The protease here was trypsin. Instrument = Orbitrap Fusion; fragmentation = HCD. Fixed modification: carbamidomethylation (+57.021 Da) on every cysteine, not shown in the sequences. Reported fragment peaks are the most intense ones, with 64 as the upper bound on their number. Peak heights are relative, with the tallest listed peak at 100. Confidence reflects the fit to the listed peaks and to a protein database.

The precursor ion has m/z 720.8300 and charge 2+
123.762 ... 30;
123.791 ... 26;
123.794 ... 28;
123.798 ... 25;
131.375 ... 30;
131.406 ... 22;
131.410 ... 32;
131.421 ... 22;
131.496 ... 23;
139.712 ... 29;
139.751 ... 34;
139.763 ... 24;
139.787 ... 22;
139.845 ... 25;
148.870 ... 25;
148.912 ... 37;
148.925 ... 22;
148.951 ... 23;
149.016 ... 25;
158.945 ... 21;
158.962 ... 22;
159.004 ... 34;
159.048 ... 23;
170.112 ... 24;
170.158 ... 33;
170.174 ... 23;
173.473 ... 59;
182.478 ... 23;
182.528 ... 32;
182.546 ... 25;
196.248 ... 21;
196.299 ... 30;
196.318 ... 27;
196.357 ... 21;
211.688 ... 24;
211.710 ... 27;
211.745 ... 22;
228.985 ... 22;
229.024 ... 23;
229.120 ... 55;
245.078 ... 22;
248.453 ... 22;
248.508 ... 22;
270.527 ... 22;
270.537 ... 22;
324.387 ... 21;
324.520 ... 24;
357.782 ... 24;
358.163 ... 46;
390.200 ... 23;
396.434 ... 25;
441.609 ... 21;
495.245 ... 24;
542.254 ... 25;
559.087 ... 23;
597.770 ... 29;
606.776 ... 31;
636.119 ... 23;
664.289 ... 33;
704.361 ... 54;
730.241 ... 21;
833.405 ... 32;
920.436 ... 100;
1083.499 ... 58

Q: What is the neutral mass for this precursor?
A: 1439.645 Da [(m/z − 1.00728) × 2].

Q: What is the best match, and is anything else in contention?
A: LDEYSEGEKGGEK (99%)

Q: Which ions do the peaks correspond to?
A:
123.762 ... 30 [?];
123.791 ... 26 [?];
123.794 ... 28 [?];
123.798 ... 25 [?];
131.375 ... 30 [?];
131.406 ... 22 [?];
131.410 ... 32 [?];
131.421 ... 22 [?];
131.496 ... 23 [?];
139.712 ... 29 [?];
139.751 ... 34 [?];
139.763 ... 24 [?];
139.787 ... 22 [?];
139.845 ... 25 [?];
148.870 ... 25 [?];
148.912 ... 37 [?];
148.925 ... 22 [?];
148.951 ... 23 [?];
149.016 ... 25 [?];
158.945 ... 21 [?];
158.962 ... 22 [?];
159.004 ... 34 [?];
159.048 ... 23 [?];
170.112 ... 24 [?];
170.158 ... 33 [?];
170.174 ... 23 [?];
173.473 ... 59 [?];
182.478 ... 23 [?];
182.528 ... 32 [?];
182.546 ... 25 [?];
196.248 ... 21 [?];
196.299 ... 30 [?];
196.318 ... 27 [?];
196.357 ... 21 [?];
211.688 ... 24 [?];
211.710 ... 27 [?];
211.745 ... 22 [?];
228.985 ... 22 [?];
229.024 ... 23 [?];
229.120 ... 55 [b2];
245.078 ... 22 [?];
248.453 ... 22 [?];
248.508 ... 22 [?];
270.527 ... 22 [?];
270.537 ... 22 [?];
324.387 ... 21 [?];
324.520 ... 24 [?];
357.782 ... 24 [?];
358.163 ... 46 [b3];
390.200 ... 23 [y4];
396.434 ... 25 [?];
441.609 ... 21 [?];
495.245 ... 24 [?];
542.254 ... 25 [y10²⁺];
559.087 ... 23 [?];
597.770 ... 29 [y11-H2O²⁺];
606.776 ... 31 [y11²⁺];
636.119 ... 23 [?];
664.289 ... 33 [y12²⁺];
704.361 ... 54 [y7];
730.241 ... 21 [?];
833.405 ... 32 [y8];
920.436 ... 100 [y9];
1083.499 ... 58 [y10]